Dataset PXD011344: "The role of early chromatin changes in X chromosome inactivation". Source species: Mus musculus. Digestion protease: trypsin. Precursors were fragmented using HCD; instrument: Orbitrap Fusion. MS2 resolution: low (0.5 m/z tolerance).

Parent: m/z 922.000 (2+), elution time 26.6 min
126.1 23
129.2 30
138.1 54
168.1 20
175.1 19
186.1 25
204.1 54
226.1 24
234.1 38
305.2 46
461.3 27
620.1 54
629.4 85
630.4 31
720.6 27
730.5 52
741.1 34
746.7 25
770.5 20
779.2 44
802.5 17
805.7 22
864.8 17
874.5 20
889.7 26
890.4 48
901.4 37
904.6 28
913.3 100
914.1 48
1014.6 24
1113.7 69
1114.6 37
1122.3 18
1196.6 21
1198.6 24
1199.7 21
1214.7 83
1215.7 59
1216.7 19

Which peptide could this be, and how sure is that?
SPGSSRTEVLVTPAGVASK [0.99]

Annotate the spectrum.
913.3: prec-H2O++
629.4: y7
1214.7: b12
1113.7: b11
1215.7: b12 M+1
730.5: y8
305.2: y3
234.1: y2
1114.6: b11 M+1
901.4: b9
630.4: y7 M+1
129.2: y1-H2O
720.6: b15++
461.3: y5
1014.6: b10
805.7: b17++
1196.6: b12-H2O
168.1: b2-NH3
802.5: b8

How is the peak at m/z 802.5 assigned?
The peak at m/z 802.5 comes from b8, that is, the first 8 residues (SPGSSRTE), charge 1+.

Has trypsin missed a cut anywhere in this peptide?
1, on the C-terminal side of R6.

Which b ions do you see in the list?
b8, b9, b10, b11, b12, b15 and b17.